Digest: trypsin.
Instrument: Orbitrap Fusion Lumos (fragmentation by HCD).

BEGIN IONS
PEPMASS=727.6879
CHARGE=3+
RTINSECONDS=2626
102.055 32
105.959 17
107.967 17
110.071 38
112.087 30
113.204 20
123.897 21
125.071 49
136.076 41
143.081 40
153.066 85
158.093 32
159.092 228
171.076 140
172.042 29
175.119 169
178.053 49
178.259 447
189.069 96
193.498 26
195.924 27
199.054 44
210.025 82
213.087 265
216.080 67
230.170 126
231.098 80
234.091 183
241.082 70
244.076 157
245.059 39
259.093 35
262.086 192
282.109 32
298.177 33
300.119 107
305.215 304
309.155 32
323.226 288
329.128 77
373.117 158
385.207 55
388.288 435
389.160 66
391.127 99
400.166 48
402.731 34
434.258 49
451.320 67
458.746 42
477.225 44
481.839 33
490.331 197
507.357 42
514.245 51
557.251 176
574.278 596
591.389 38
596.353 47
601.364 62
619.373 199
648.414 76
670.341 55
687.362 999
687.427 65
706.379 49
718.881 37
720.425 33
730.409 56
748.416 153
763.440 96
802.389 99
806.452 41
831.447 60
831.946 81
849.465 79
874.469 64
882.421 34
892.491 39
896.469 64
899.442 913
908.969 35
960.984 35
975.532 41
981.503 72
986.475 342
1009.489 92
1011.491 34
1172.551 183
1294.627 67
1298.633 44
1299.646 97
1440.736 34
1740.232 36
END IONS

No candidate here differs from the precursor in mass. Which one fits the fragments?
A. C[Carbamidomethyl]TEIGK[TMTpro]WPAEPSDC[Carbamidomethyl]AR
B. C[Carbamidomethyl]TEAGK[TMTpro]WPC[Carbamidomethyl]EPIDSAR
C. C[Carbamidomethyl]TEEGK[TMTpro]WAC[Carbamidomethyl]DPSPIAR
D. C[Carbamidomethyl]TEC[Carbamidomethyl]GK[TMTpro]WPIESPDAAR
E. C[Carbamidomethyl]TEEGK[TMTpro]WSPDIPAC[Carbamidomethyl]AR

E

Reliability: very strong, 99%
Labelled peaks:
102.055: imm E
112.087: imm R-NH3
158.093: y1-NH3
159.092: imm W
175.119: y1
213.087: internal-PD
231.098: internal-TE
234.091: a2
241.082: internal-EE-H2O
244.076: b2-H2O
259.093: internal-EE
262.086: b2
282.109: internal-SPD-H2O
300.119: internal-SPD
305.215: tag ion
329.128: internal-PAC[Carbamidomethyl]
373.117: b3-H2O
389.160: y3-NH3
391.127: b3
400.166: internal-PAC[Carbamidomethyl]A
477.225: y4
490.331: internal-GK[TMTpro]
557.251: y5-NH3
574.278: y5
601.364: internal-EGK[TMTpro]-H2O
619.373: internal-EGK[TMTpro]
670.341: y6-NH3
687.362: y6
748.416: internal-EEGK[TMTpro]
763.440: internal-GK[TMTpro]WS
802.389: y7
831.447: y12²⁺
831.946: y12²⁺+i
882.421: y8-NH3
899.442: y8
981.503: a6
986.475: y9
1009.489: b6
1172.551: y10